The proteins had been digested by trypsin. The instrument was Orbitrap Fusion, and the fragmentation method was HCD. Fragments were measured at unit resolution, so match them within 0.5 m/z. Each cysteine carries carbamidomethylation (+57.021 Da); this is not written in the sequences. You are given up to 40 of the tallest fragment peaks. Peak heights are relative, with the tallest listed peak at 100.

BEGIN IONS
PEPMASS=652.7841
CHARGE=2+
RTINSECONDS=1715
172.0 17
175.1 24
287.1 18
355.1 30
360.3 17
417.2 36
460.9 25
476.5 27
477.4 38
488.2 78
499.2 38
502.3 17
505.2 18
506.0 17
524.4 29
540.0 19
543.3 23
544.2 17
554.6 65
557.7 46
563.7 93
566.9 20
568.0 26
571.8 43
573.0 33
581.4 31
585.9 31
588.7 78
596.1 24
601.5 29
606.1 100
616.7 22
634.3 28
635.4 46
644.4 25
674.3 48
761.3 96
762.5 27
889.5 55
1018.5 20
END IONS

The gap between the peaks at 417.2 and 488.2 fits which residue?
Gap of 71.0 observed, consistent with residue mass 71.0 for alanine (A).

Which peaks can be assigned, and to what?
175.1,y(1) +R
417.2,y(3) +QN
488.2,y(4) +A
674.3,y(5) +W
761.3,y(6) +S
889.5,y(7) +Q
1018.5,y(8) +E
172.0,b(2) +GN
287.1,b(3) +D
544.2,b(5) +EQ
762.5,y(6) M+1

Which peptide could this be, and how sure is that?
* GNDEQSWAQNR, 99%

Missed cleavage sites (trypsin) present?
Zero missed sites.